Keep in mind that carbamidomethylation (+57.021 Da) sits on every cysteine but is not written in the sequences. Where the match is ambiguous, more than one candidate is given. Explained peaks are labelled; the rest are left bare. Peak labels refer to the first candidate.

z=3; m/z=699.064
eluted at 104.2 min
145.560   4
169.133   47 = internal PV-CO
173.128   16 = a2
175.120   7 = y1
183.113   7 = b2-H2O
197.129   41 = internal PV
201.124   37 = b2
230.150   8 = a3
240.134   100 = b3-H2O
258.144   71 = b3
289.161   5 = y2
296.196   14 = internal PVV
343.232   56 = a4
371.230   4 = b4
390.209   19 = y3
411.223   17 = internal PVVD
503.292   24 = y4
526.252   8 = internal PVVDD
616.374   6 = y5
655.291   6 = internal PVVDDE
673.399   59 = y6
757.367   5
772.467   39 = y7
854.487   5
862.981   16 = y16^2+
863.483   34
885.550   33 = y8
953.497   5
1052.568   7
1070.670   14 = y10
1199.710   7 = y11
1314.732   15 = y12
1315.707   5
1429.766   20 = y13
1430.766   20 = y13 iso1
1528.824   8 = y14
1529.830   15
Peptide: ISGLPVVDDEGKLVGIITNR, probability 99%
PTMs: none
Chemical formula: C92H159N25O30
Calculated monoisotopic mass: 2094.1685 Da
Matched intensity: 90%
Observed mass: 2094.170 Da

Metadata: Species sampled: Microbacterium sp. Digested with trypsin. Instrument of acquisition: Q Exactive HF.